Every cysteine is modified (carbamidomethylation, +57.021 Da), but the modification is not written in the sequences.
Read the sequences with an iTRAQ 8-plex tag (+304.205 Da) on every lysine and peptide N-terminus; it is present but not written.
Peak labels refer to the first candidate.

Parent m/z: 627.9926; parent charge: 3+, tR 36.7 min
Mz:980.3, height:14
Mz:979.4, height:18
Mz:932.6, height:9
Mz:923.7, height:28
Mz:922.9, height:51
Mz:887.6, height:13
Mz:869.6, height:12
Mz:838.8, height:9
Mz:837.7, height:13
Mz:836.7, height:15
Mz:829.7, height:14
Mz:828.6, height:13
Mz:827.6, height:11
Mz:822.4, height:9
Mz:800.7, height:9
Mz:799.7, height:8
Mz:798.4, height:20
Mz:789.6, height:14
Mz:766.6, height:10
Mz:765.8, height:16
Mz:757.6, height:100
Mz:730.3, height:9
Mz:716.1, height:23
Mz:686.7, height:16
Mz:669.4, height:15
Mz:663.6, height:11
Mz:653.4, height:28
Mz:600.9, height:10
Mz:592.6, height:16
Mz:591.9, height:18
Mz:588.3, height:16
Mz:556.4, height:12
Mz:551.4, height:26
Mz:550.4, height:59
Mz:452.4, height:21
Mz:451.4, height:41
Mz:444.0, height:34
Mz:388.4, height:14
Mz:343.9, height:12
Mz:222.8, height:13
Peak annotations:
222.8,y3(2+)
343.9,y5(2+)
444.0,y7(2+)
556.4,y4-NH3
669.4,y5-NH3
686.7,y5
716.1,y12(2+)
Possible sequences:
- M(ox)AESQEAELERLR [85%]
- none of these [15%]
PTMs: oxidation on M1 | Molecular formula: C70[13C]7H132N23[15N]O28S | Calculated mass: 1880.9569 Da | Error: -0.5 ppm | Explained intensity: 16% | Cleavages seen: 4 of 12 | Neutral mass: 1880.956 Da

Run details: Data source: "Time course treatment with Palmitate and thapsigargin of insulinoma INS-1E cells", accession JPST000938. The sample originates from Rattus rattus. Experimental condition: material: INS-1E insulinoma cells; strain: INS-1E. Digestion of the proteins employed trypsin. Instrument: LTQ Orbitrap Velos (fragmentation by CID). Fragments were measured at unit resolution, so match them within 0.5 m/z.